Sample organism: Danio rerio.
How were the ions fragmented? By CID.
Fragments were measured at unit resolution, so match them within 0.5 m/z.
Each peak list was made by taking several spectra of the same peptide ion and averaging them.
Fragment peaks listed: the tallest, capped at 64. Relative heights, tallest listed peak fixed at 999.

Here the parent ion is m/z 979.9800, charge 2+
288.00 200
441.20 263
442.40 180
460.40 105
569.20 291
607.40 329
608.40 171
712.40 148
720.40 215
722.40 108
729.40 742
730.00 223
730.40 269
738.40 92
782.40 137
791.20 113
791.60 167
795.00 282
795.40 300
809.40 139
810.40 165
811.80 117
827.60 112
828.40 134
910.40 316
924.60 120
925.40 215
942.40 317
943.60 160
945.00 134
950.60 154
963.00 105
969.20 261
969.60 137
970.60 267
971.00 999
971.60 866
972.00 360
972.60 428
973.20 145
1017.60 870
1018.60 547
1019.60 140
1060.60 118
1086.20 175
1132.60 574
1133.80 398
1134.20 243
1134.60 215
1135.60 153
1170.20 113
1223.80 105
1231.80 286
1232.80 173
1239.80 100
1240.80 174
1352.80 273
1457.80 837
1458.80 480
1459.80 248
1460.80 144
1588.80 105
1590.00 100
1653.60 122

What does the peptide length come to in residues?
It contains 17 residues.

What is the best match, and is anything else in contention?
QIEMPEVDPEAIFGDLR - 99%

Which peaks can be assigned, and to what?
460.40 → y4
607.40 → y5
608.40 → y5 isotope
720.40 → y6
729.40 → y13++
791.60 → y7
795.00 → y14++
809.40 → b7-H2O
810.40 → b7-NH3
827.60 → b7
925.40 → b8-NH3
942.40 → b8
943.60 → b8 isotope
971.00 → precursor-H2O++
1017.60 → y9
1018.60 → y9 isotope
1132.60 → y10
1231.80 → y11
1232.80 → y11 isotope
1352.80 → b12
1457.80 → y13
1458.80 → y13 isotope
1588.80 → y14
1590.00 → y14 isotope